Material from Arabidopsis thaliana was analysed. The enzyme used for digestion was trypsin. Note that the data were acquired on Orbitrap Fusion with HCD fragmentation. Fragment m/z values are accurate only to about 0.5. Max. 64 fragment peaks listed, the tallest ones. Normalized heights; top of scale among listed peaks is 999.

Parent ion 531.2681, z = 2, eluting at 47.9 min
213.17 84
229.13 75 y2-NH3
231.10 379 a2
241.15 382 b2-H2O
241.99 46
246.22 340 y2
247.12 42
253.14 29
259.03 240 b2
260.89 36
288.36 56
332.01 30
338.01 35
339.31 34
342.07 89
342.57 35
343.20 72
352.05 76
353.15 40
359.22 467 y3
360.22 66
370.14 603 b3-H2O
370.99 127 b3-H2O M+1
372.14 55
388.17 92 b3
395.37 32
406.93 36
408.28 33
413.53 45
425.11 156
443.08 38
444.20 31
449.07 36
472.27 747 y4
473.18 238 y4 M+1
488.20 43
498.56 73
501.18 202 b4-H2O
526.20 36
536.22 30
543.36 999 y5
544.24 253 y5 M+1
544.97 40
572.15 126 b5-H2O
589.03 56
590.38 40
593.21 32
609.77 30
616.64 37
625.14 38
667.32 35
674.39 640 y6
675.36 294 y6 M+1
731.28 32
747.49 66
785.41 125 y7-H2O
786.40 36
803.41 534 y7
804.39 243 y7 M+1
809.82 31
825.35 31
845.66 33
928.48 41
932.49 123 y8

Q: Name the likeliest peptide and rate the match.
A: EEEMALLAR
Estimated confidence: near certain